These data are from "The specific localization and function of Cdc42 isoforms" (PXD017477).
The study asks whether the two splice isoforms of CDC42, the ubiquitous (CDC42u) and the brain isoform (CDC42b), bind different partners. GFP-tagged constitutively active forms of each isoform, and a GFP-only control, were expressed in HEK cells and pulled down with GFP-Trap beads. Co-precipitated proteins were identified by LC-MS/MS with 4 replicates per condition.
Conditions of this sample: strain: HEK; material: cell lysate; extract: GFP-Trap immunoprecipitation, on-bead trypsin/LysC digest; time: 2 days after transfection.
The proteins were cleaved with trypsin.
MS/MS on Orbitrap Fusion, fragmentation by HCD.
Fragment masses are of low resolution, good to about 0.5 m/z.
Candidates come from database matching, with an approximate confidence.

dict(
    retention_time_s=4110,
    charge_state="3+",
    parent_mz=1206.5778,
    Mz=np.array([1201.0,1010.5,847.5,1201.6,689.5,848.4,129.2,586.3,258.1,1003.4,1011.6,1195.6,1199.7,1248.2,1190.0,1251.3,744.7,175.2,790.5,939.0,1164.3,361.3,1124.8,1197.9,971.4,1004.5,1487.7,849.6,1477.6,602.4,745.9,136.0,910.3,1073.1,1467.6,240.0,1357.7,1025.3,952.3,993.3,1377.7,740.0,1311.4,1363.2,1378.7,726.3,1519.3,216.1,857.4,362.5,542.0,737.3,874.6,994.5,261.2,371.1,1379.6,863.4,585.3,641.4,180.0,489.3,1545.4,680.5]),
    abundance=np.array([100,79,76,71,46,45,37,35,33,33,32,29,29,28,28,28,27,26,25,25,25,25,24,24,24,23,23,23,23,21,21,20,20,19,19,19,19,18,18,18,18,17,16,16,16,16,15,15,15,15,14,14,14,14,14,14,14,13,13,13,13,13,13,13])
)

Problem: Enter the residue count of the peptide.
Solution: 31 residues.

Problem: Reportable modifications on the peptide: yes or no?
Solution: No, nothing to report.

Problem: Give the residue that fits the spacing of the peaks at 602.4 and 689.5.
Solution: The peaks are 87.1 apart, matching serine (S) with residue mass 87.0.

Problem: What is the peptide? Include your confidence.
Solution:
#1 EQMEKDIQDNKFIEAGQFNDNLYGTSIQSVR | confident

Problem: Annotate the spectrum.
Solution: [(1201.0, "prec-H2O+++"), (1010.5, "y9"), (847.5, "y8"), (689.5, "y6"), (848.4, "y8 isotope"), (258.1, "b2"), (1003.4, "b17++"), (1011.6, "y9 isotope"), (1248.2, "b21++"), (1251.3, "y22++"), (175.2, "y1"), (790.5, "y7"), (939.0, "b16++"), (361.3, "y3"), (1124.8, "b19-H2O++"), (602.4, "y5"), (136.0, "Imm-Y"), (240.0, "b2-H2O"), (857.4, "b7-NH3"), (874.6, "b7"), (371.1, "b3-H2O"), (585.3, "y5-NH3"), (489.3, "y4"), (680.5, "b11++")]

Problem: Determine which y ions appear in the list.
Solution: y1, y3, y4, y5, y6, y7, y8, y9 and y22.

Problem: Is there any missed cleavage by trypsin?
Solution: 2, namely after K5 and K11.